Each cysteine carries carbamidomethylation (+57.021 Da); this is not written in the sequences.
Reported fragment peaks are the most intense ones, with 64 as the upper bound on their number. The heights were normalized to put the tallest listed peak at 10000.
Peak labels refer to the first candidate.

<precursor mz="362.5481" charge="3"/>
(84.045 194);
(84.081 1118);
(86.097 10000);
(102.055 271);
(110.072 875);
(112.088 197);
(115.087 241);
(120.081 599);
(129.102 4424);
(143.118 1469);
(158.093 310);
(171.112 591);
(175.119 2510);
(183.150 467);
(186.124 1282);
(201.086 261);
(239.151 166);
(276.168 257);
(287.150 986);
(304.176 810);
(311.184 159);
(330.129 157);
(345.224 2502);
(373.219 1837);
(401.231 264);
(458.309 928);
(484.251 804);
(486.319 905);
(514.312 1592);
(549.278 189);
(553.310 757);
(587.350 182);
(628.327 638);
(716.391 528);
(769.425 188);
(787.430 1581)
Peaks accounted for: E-H2O immonium (84.045), K-NH3 immonium (84.081), L/I immonium (86.097), E immonium (102.055), R-NH3 immonium (112.088), a2 (143.118), y1-NH3 (158.093), b2 (171.112), y1 (175.119), internal-GK (186.124), internal-AE (201.086), internal-AEE (330.129), y3 (345.224), y4 (458.309), y5 (587.350), b6 (628.327), y6 (716.391), y7-H2O (769.425), y7 (787.430)
Likeliest peptide: LGKAEELGLR
Confidence: firm
Modified residues: none | Chemical formula: C47H84N14O15 | Matched intensity: 62% | Bonds covered: 7 of 9 | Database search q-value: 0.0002 | Observed mass: 1084.622 Da | Residues whose order the peaks leave open: L1-G2, G8-L9

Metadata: Sample species: Microbacterium sp. Sample details: strain: HG3. Enzymatic digestion was performed using trypsin. MS instrument: Q Exactive HF.